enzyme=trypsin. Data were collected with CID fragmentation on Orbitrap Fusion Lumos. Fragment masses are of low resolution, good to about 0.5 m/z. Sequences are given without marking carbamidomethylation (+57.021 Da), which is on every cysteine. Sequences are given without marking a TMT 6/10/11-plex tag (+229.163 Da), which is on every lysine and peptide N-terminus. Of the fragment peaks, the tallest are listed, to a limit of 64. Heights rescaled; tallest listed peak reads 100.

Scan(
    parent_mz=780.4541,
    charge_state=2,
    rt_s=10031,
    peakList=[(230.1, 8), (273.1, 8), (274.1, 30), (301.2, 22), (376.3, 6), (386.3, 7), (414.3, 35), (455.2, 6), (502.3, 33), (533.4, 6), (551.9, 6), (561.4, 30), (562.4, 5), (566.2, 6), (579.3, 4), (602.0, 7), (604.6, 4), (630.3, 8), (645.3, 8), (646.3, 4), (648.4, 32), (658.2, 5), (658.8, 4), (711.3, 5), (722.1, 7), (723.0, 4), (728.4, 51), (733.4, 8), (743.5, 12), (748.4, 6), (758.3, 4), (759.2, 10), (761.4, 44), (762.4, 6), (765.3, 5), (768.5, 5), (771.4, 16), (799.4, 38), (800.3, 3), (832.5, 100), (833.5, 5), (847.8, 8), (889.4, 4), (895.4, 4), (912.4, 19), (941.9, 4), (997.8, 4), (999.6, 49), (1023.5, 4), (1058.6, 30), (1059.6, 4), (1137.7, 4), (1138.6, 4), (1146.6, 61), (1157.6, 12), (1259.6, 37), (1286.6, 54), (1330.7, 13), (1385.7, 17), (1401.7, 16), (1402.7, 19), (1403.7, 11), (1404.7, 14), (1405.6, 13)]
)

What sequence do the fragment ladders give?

From precursor m/z 780.4541 and charge 2+, the neutral mass comes to 1558.894 Da.

With water plus a proton (19.018) as the starting point, the y ladder from the C-terminus reads:
y2 274.1: +255.1 = a mass that would fit R + V
y4 502.3: +228.2 = a mass that would fit D + L/I, or E + V, or M + P, or N + N
y6 728.4: +226.1 = a mass that would fit E + P, or L/I + L/I
y7 799.4: +71.0 = A
y8 912.4: +113.0 = L/I
y9 999.6: +87.2 = S
y10 1146.6: +147.0 = F
y11 1259.6: +113.0 = L/I
Last y ion to MH+: 300.3 = A with the terminal +229.16

b series | from N-terminus | start H+ (1.007):
b1 301.2: +300.2 = A with the terminal +229.16
b2 414.3: +113.1 = L/I
b3 561.4: +147.1 = F
b4 648.4: +87.0 = S
b5 761.4: +113.0 = L/I
b6 832.5: +71.1 = A
b8 1058.6: +226.1 = a mass that would fit E + P, or L/I + L/I
b9 1157.6: +99.0 = V
b10 1286.6: +129.0 = E
b11 1385.7: +99.1 = V
From the last b ion to the whole peptide (MH+ - H2O): 156.2 = R

So far the sequence reads ALFSLA{226.1}VEVR, with masses in place of the unread parts. Any L could be I.

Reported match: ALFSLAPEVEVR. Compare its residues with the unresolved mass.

226.1 Da is PE, whose residues add up to 226.095.
Its calculated mass is 1558.892 Da, and the precursor gives 1558.894.

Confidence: 99%
Fragment assignments: 832.5 = b6, 1146.6 = y10, 1286.6 = b10, 728.4 = y6, 999.6 = y9, 761.4 = b5, 799.4 = y7, 1259.6 = y11, 414.3 = b2, 502.3 = y4, 648.4 = b4, 1058.6 = b8, 561.4 = b3, 274.1 = y2, 301.2 = b1, 912.4 = y8, 1385.7 = b11, 771.4 = p-H2O^2, 743.5 = b5-H2O, 1157.6 = b9, 630.3 = b4-H2O or y11^2, 733.4 = a5, 273.1 = a1, 386.3 = a2, 533.4 = a3, 762.4 = b5 M+1, 711.3 = y6-NH3, 562.4 = b3 M+1, 833.5 = b6 M+1, 1059.6 = b8 M+1, 895.4 = y8-NH3, 800.3 = y7 M+1